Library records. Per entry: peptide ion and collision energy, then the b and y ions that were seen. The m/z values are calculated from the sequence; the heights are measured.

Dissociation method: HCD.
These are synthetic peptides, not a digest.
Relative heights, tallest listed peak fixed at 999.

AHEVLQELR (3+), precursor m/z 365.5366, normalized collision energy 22
175.119 130 y1
209.103 90 b2
273.156 40 y4^2
275.653 30 b5^2
288.203 280 y2
329.698 20 y5^2
338.146 290 b3
339.682 20 b6^2
417.246 629 y3
437.214 999 b4
460.745 100 b8^2
545.304 430 y4
550.298 340 b5
678.357 40 b6

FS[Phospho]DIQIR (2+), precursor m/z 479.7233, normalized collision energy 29
175.119 290 y1
265.176 40 y4^2
288.203 230 y2
315.074 60 b2
416.262 649 y3
430.101 30 b3
529.346 999 y4
644.373 559 y5
811.371 260 y6

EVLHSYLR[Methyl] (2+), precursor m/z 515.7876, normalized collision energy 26
189.135 130 y1
229.118 380 b2
302.219 50 y2
342.202 40 b3
345.190 909 y5^2
401.732 999 y6^2
451.266 280 y7^2
465.282 150 y3
479.261 180 b4
552.314 879 y4
566.293 30 b5
689.373 749 y5
729.357 10 b6
802.457 360 y6
842.441 20 b7

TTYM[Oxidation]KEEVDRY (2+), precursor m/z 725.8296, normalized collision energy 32
203.103 290 b2
338.182 360 y2
366.166 140 b3
453.209 150 y3
469.733 180 y7^2
513.201 80 b4
543.250 250 y8^2
552.278 270 y4
624.782 400 y9^2
635.293 90 b10^2
675.306 170 y10^2
681.320 450 y5
810.363 999 y6
938.458 999 y7
1085.493 310 y8
1248.557 150 y9

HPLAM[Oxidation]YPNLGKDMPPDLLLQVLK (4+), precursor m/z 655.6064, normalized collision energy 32
147.113 676 y1
235.119 470 b2
260.197 264 y2
283.641 147 b5^2
419.240 206 b4
487.324 323 y4
566.276 470 b5
568.358 235 y10^2
600.408 999 y5
677.335 411 b12^2
713.492 470 y6
729.339 441 b6
742.855 294 b13^2
791.381 147 b14^2
826.576 235 y7
897.421 500 b16^2
940.435 118 b8
953.963 176 b17^2
1038.656 411 y9
1135.708 176 y10

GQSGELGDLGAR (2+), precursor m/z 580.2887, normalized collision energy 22
175.119 40 y1
186.087 749 b2
246.156 30 y2
273.119 210 b3
303.178 140 y3
330.141 30 b4
416.262 130 y4
459.183 160 b5
487.749 200 y10^2
531.289 90 y5
551.778 30 y11^2
572.267 490 b6
588.310 799 y6
629.289 30 b7
701.394 460 y7
744.316 30 b8
830.437 110 y8
857.400 40 b9
887.458 370 y9
974.490 999 y10
985.458 20 b11

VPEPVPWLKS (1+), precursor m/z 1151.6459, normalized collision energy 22
347.229 20 y3
423.224 40 b4
522.292 190 b5
619.345 40 b6
630.361 999 y5
805.424 120 b7
826.482 519 y7
918.508 360 b8
955.525 110 y8
1046.603 569 b9
1052.578 100 y9

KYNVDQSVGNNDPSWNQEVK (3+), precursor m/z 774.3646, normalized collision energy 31
136.074 10 imm. Y
147.113 120 y1
246.181 80 y2
292.166 40 b2
375.224 30 y3
406.208 50 b3
494.248 400 y8^2
503.282 60 y4
505.277 110 b4
551.762 10 y9^2
610.289 10 b11^2
617.325 230 y5
620.304 130 b5
667.802 20 b12^2
748.362 100 b6
803.405 200 y6
835.394 210 b7
890.437 260 y7
934.463 200 b8
987.489 999 y8
991.484 70 b9
1102.516 130 y9
1105.527 70 b10
1216.559 40 y10
1219.570 40 b11
1334.597 120 b12
1387.624 60 y12

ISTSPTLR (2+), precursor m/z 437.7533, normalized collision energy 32
175.119 210 y1
201.123 220 b2
243.655 180 y4^2
287.171 30 y5^2
288.203 20 y2
389.251 60 y3
486.303 500 y4
573.336 340 y5
674.383 799 y6
761.415 999 y7

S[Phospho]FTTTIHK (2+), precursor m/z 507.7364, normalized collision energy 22
147.113 490 y1
284.172 280 y2
315.074 250 b2
350.703 160 y6^2
397.256 110 y3
416.122 150 b3
424.237 310 y7^2
498.303 270 y4
599.351 719 y5
700.399 999 y6
868.360 350 b7

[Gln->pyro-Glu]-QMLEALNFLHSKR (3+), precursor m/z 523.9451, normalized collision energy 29
175.119 40 y1
243.080 40 b2
264.156 10 y4^2
320.698 20 y5^2
356.164 180 b3
390.246 50 y3
394.232 60 y6^2
451.254 250 y7^2
485.206 90 b4
507.796 430 y8^2
527.305 110 y4
543.314 999 y9^2
556.244 30 b5
607.836 749 y10^2
640.389 70 y5
664.378 170 y11^2
787.457 50 y6
901.500 50 y7

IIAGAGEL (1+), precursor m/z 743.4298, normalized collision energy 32
132.102 87 y1
227.175 999 b2
261.145 162 y2
298.213 275 b3
318.166 375 y3
355.234 475 b4
389.203 200 y4
426.271 212 b5
446.225 375 y5
483.293 225 b6
517.262 749 y6
612.335 312 b7
630.346 112 y7

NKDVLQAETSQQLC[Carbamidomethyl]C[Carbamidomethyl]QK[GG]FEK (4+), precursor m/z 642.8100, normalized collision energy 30
147.113 340 y1
243.145 200 b2
276.155 160 y2
285.666 160 b5^2
349.695 290 b6^2
358.172 200 b3
385.214 90 b7^2
423.224 400 y3
449.735 50 b8^2
457.241 999 b4
557.244 180 y7^2
570.325 829 b5
613.786 200 y8^2
665.362 280 y4
677.816 100 y9^2
698.383 360 b6
741.845 150 y10^2
769.420 290 b7
785.361 360 y11^2
793.420 180 y5
835.885 529 y12^2
900.406 230 y13^2
935.925 250 y14^2
953.451 370 y6
1113.482 749 y7
1226.566 400 y8
1354.624 200 y9

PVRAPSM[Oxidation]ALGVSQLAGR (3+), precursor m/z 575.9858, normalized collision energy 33
175.119 60 y1
197.128 30 b2
232.140 50 y2
303.178 110 y3
304.679 30 b6^2
353.230 30 b3
378.197 380 b7^2
413.716 410 b8^2
416.262 160 y4
424.267 90 b4
470.258 40 b9^2
498.768 110 b10^2
544.320 140 y5
608.352 60 b6
631.352 589 y6
730.421 160 y7
755.387 140 b7
765.414 30 y15^2
787.442 999 y8
814.949 10 y16^2
826.424 340 b8
900.526 130 y9
939.508 50 b9
971.563 80 y10
996.530 150 b10